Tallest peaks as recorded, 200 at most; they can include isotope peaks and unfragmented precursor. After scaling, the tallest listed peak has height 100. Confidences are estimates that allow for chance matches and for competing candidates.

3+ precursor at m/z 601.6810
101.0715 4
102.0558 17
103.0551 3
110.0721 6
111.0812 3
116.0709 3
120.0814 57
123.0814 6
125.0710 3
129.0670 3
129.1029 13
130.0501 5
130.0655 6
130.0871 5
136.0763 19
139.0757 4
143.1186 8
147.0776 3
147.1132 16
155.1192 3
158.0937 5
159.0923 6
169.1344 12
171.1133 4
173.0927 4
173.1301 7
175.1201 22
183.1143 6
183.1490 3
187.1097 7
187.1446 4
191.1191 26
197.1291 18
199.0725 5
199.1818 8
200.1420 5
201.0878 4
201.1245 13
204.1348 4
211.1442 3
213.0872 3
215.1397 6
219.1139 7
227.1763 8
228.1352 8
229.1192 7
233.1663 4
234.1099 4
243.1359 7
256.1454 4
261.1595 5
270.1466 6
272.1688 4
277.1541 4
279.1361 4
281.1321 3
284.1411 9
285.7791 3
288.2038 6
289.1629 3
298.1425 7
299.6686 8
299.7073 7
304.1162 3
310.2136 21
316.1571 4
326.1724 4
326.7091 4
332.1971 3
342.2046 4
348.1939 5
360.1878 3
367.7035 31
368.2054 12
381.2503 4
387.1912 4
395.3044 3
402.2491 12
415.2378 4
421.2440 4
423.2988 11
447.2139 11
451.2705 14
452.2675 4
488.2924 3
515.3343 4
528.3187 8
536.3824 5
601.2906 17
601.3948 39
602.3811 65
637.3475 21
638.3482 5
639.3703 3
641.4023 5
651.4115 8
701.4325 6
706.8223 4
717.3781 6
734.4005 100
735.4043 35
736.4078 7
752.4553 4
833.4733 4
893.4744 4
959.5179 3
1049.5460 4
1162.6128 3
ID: AFPVLLLDTVPWYLR, probability 99%
Mods: none
Formula: C90H135N19O20
Error: +4.5 ppm
Share of listed intensity explained: 55%
Backbone bonds with an ion: 11 of 14
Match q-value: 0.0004
Protein match: GPI-anchor transamidase component PIGT (PIGT, Q969N2)
Order not shown by the fragments: A1-F2, P3-V4, D8-T9
Fragment assignments: 175.1201 -> y1; 288.2038 -> y2; 451.2705 -> y3; 637.3475 -> y4; 734.4005 -> y5; 367.7035 -> y5++; 833.4733 -> y6; 1049.5460 -> y8; 1162.6128 -> y9; 219.1139 -> b2; 415.2378 -> b4; 528.3187 -> b5; 641.4023 -> b6; 158.0937 -> y1-NH3; 717.3781 -> y5-NH3; 191.1191 -> a2; 169.1344 -> int(PV-CO); 173.1301 -> int(TV-CO); 183.1143 -> int(TV-H2O); 197.1291 -> int(PV); 199.1818 -> int(LL-CO); 201.1245 -> int(TV); 227.1763 -> int(LL); 229.1192 -> int(LD); 256.1454 -> int(PW-CO); 277.1541 -> int(YL); 284.1411 -> int(PW); 310.2136 -> int(PVL); 342.2046 -> int(LLD); 423.2988 -> int(PVLL); 536.3824 -> int(PVLLL); 651.4115 -> int(PVLLLD); 120.0814 -> imm F; 136.0763 -> imm Y; 159.0923 -> imm W; 368.2054 -> y5++ M+1; 638.3482 -> y4 M+1; 735.4043 -> y5 M+1; 736.4078 -> y5 M+2

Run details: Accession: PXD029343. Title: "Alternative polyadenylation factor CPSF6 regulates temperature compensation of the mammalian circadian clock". This sample is of Homo sapiens origin. Sample details: strain: U-2 OS; material: cells. Digestion enzyme: trypsin. Instrument and fragmentation method: Q Exactive HF, HCD.